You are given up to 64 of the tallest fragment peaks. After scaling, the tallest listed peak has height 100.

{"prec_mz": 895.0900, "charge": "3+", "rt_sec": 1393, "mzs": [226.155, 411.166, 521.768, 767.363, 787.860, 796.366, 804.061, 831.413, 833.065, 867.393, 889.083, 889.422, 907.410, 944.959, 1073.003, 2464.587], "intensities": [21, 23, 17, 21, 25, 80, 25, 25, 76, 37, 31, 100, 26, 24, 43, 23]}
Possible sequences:
* ADSHKEQAPKPSEQKDSEQGSGQSK - 90%
Mods: none; Elemental formula: C108H175N35O45; Error: +0.0 ppm; Share of listed intensity explained: 51%; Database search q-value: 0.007; Protein match: Protein PRRC2B (PRRC2B, Q5JSZ5); Measured neutral mass: 2682.248 Da; Residues whose order the peaks leave open: A1-D2, H4-K5, E6-A8, P9-Q14, S17-K25
Labelled peaks:
  226.155 internal PK
  767.363 b14^2
  804.061 y22^3
  831.413 b15^2
  833.065 y23^3
  867.393 b8
  889.083 precursor-H2O^3
  907.410 y9
  1073.003 y20^2

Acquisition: Species listed for the study: Homo sapiens and Mus musculus. The enzyme used for digestion was trypsin. Measurements were performed with Q Exactive as the instrument.